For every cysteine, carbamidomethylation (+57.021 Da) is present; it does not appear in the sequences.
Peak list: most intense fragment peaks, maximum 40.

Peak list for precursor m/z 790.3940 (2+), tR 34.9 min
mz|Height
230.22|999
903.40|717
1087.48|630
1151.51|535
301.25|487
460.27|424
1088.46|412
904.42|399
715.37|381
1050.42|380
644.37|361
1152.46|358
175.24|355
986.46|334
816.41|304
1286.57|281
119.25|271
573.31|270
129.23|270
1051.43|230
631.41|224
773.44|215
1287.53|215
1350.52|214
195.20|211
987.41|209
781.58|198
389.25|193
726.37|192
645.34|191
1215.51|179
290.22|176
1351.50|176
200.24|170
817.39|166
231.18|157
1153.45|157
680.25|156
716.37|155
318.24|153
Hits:
1) TQAQTM(+15.99)STAALAVDR 0.99
Modified residues: oxidation on M6
Theoretical neutral mass: 1578.7672 Da
Bonds covered: 13 of 14
Species: Exaiptasia diaphana
Neutral mass: 1578.773 Da
Residues whose order the peaks leave open: T1-Q2
Marked peaks: {"175.24": "y1", "230.22": "b2", "290.22": "y2", "301.25": "b3", "389.25": "y3", "460.27": "y4", "573.31": "y5", "631.41": "y12-18^2", "644.37": "y6", "645.34": "y6 13C", "715.37": "y7", "716.37": "y7 13C", "781.58": "precursor-18^2", "816.41": "y8", "817.39": "y8 13C", "903.40": "y9", "904.42": "y9 13C", "1050.42": "y10", "1051.43": "y10 13C", "1151.51": "y11", "1152.46": "y11 13C", "1350.52": "y13", "1351.50": "y13 13C"}

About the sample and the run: Organism of origin: Exaiptasia diaphana. Experimental condition: material: host tissue fraction (symbionts removed). The proteins had been digested by trypsin. Spectra from Orbitrap Fusion Lumos, fragmentation method HCD. Expect fragment mass errors of up to 0.5 m/z.